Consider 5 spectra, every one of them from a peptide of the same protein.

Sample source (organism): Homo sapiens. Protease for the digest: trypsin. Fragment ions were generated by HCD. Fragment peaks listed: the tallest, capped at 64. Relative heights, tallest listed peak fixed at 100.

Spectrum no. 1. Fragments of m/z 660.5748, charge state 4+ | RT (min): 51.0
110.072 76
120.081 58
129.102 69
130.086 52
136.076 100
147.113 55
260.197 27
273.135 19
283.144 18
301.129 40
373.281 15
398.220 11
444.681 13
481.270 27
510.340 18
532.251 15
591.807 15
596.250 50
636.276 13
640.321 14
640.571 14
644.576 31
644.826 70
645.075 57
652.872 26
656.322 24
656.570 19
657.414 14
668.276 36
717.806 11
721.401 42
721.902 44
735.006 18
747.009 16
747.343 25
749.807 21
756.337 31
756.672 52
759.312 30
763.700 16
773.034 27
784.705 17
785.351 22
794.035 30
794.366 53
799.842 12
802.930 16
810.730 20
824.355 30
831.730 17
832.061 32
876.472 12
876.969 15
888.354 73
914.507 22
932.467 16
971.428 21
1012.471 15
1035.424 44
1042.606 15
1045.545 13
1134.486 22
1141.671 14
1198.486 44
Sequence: M[Oxidation]RYEYEFYHYVKEQFHLLK
Reliability: very strong, 99%
Peaks accounted for:
y1 147.113
y2 260.197
y3 373.281
y4 510.340
y5 657.414
y7 914.507
y8 1042.606
y9 1141.671
y10 2+ 652.872
y11 2+ 721.401
y11 3+ 481.270
y12 2+ 802.930
y13 2+ 876.472
b4 596.250
b5 759.312
b6 888.354
b6 2+ 444.681
b7 1035.424
b8 1198.486
b9 2+ 668.276
b10 2+ 749.807
b16 3+ 756.337
b17 3+ 794.035
b18 3+ 831.730
y1-H2O 129.102
y1-NH3 130.086
y14-NH3 2+ 932.467
b4-CH4SO 532.251
b6-CH4SO 824.355
b7-CH4SO 971.428
b8-CH4SO 1134.486
parent-CH4SO 4+ 644.576
parent-NH3 4+ 656.322
int. YH-CO 273.135
int. YH 301.129
int. FHL 398.220
imm H 110.072
imm F 120.081
imm Y 136.076
parent-CH4SO 4+ isotope 644.826
parent-CH4SO 4+ 2nd isotope 645.075
parent-NH3 4+ isotope 656.570
y11 2+ isotope 721.902
b16 3+ isotope 756.672
b17 3+ isotope 794.366
b18 3+ isotope 832.061
y13 2+ isotope 876.969

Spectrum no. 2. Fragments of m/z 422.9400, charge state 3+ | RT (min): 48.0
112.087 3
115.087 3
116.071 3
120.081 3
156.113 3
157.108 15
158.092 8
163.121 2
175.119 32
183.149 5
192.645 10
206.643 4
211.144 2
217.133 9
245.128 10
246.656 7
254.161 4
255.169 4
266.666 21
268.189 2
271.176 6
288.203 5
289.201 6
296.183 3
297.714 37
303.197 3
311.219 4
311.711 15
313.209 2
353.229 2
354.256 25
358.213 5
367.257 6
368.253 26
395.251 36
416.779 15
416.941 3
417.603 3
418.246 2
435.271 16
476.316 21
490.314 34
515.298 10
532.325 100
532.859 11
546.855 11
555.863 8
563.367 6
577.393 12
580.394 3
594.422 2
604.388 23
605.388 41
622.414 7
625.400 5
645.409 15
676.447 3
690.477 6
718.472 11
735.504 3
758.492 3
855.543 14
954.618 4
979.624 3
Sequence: RRVPLLPFLR
Reliability: strong, 90%
Peaks accounted for:
y1 175.119
y2 288.203
y3 435.271
y4 532.325
y4 2+ 266.666
y5 645.409
y6 758.492
y7 855.543
y8 954.618
y9 2+ 555.863
b2 313.209
b2 2+ 157.108
b3 2+ 206.643
b4 2+ 255.169
b5 622.414
b5 2+ 311.711
b6 735.504
b6 2+ 368.253
b7 2+ 416.779
b8 979.624
b8 2+ 490.314
b9 2+ 546.855
y1-NH3 158.092
y2-NH3 271.176
y3-NH3 418.246
y4-NH3 515.298
b2-NH3 296.183
b3-NH3 395.251
b4-NH3 2+ 246.656
b5-NH3 605.388
b5-NH3 2+ 303.197
b6-NH3 718.472
a5 594.422
parent-H2O 3+ 416.941
int. PL-CO 183.149
int. PL 211.144
int. PF-CO 217.133
int. PF 245.128
int. RVP 353.229
int. LPF 358.213
imm R-NH3 112.087
imm F 120.081

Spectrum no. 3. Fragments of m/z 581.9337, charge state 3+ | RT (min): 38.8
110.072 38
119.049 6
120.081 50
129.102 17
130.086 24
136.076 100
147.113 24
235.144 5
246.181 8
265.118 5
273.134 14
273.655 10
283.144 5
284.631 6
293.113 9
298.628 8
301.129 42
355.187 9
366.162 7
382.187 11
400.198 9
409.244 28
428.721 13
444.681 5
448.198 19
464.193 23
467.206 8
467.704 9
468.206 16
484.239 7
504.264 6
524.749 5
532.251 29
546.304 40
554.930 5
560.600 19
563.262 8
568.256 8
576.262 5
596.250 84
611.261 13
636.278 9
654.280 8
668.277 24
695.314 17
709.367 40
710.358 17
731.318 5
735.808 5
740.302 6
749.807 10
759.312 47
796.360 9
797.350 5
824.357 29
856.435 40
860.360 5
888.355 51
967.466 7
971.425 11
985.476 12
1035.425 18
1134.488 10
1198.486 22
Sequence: M[Oxidation]RYEYEFYHYVK
Reliability: very strong, 99%
Peaks accounted for:
y1 147.113
y2 246.181
y3 409.244
y4 546.304
y4 2+ 273.655
y5 709.367
y5 2+ 355.187
y6 856.435
y6 2+ 428.721
y7 985.476
b3 467.206
b4 596.250
b4 2+ 298.628
b5 759.312
b6 888.355
b6 2+ 444.681
b7 1035.425
b8 1198.486
b9 2+ 668.277
b10 2+ 749.807
y1-H2O 129.102
y1-NH3 130.086
y7-H2O 967.466
y7-H2O 2+ 484.239
b4-CH4SO 532.251
b5-CH4SO 695.314
b6-CH4SO 824.357
b7-CH4SO 971.425
b8-CH4SO 1134.488
a4 568.256
a5 731.318
a6 860.360
parent-CH4SO 3+ 560.600
parent-NH3 3+ 576.262
int. YE-CO 265.118
int. YH-CO 273.134
int. YE 293.113
int. YH 301.129
int. HYV 400.198
int. FYH 448.198
int. YHY 464.193
int. YHYV 563.262
int. FYHY 611.261
imm H 110.072
imm F 120.081
imm Y 136.076

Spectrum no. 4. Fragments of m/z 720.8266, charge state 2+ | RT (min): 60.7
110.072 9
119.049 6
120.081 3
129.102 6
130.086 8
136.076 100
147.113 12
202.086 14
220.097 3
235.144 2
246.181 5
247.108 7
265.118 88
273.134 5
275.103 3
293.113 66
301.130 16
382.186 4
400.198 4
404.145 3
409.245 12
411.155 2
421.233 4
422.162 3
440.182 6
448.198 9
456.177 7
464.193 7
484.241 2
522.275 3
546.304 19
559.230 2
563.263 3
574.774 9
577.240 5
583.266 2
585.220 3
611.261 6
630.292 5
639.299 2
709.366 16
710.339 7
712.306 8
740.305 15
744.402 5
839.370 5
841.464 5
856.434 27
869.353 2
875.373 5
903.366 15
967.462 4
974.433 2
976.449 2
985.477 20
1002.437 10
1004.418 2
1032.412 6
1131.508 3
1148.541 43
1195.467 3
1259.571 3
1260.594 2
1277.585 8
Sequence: YEYEFYHYVK
Reliability: very strong, 99%
Peaks accounted for:
y1 147.113
y2 246.181
y3 409.245
y4 546.304
y5 709.366
y6 856.434
y7 985.477
y8 1148.541
y8 2+ 574.774
y9 1277.585
y9 2+ 639.299
b2 293.113
b3 456.177
b4 585.220
b7 1032.412
b8 1195.467
y1-H2O 129.102
y1-NH3 130.086
y7-H2O 967.462
y7-H2O 2+ 484.241
y8-NH3 1131.508
y9-H2O 1259.571
y9-H2O 2+ 630.292
b2-H2O 275.103
a2 265.118
a7 1004.418
int. YH-CO 273.134
int. YH 301.130
int. HYV 400.198
int. YEF 440.182
int. FYH 448.198
int. YHY 464.193
int. YHYV 563.263
int. EFYH 577.240
int. FYHY 611.261
imm H 110.072
imm F 120.081
imm Y 136.076

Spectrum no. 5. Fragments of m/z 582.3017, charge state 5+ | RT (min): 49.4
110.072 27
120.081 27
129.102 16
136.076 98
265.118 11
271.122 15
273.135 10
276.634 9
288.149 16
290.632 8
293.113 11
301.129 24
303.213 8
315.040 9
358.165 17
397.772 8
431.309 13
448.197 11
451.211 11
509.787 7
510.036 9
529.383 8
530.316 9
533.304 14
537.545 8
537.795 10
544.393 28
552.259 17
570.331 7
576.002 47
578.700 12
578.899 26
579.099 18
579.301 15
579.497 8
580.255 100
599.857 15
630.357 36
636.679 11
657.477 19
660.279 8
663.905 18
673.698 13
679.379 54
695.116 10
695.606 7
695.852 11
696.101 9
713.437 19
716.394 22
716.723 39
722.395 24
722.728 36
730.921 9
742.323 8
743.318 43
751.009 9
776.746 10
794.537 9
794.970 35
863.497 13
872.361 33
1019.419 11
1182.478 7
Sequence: MRYEYEFYHYVKEQFHLLKRK
Reliability: very strong, 99%
Peaks accounted for:
y2 303.213
y3 431.309
y4 544.393
y5 657.477
y6 794.537
y6 2+ 397.772
y9 2+ 599.857
y10 2+ 663.905
y11 2+ 713.437
y12 2+ 794.970
y12 3+ 530.316
y13 2+ 863.497
y13 3+ 576.002
y14 3+ 630.357
y15 3+ 679.379
y16 3+ 722.395
y17 3+ 776.746
b2 288.149
b3 451.211
b4 580.255
b4 2+ 290.632
b5 743.318
b6 872.361
b9 2+ 660.279
b16 3+ 751.009
y1-H2O 129.102
b2-NH3 271.122
a4 552.259
parent-H2O 5+ 578.700
parent-NH3 5+ 578.899
int. YE-CO 265.118
int. YH-CO 273.135
int. YE 293.113
int. YH 301.129
int. FYH 448.197
imm H 110.072
imm F 120.081
imm Y 136.076
parent-NH3 5+ isotope 579.099
parent-NH3 5+ 2nd isotope 579.301
parent-NH3 5+ 3rd isotope 579.497
y16 3+ isotope 722.728

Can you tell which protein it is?
Uronyl 2-sulfotransferase (UST, Q9Y2C2).

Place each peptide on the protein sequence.
RRVPLLPFLR (33-42), MRYEYEFYHYVK (341-352), MRYEYEFYHYVKEQFHLLK (341-359), MRYEYEFYHYVKEQFHLLKRK (341-361), YEYEFYHYVK (343-352).

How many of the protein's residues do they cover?
The covered part amounts to 31 of 406 residues (8%).